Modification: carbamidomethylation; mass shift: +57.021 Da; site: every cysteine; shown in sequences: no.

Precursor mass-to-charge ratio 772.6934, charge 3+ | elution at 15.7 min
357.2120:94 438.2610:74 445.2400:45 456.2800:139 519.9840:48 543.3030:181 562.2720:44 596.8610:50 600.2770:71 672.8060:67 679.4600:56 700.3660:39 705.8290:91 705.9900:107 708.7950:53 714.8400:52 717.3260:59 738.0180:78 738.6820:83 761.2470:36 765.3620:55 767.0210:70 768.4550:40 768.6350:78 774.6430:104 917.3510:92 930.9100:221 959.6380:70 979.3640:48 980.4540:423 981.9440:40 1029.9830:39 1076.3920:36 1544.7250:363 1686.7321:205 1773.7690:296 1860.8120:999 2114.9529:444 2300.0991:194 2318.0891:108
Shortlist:
1) SLGVVSSSQGSQHSSTAPDDIEK 90%
Chemical formula: C94H154N28O40 | Precursor mass error: -12.7 ppm | Share of listed intensity explained: 56% | Bonds covered: 9 of 22 | Taxon: Periconia digitata | Termini: one end was not made by the enzyme | Order not fixed by the main ion series: S1-L2, S8-Q12, H13-S15, A17-K23
Peak labels:
- 357.21: b4
- 456.28: b5
- 543.30: b6
- 600.28: y11 2+
- 705.83: b15-H2O 2+
- 705.99: y21 3+
- 714.84: b15 2+
- 765.36: b16 2+
- 767.02: precursor-NH3 3+
- 930.91: y18 2+
- 980.45: y19 2+
- 1029.98: y20 2+
- 1686.73: y16
- 1773.77: y17
- 1860.81: y18

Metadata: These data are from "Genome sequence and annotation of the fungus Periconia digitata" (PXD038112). Organism: Periconia digitata. Sample conditions: strain: Y3 (CNCM I-4278); material: mycelium. Digestion enzyme: trypsin. Acquired on timsTOF Pro.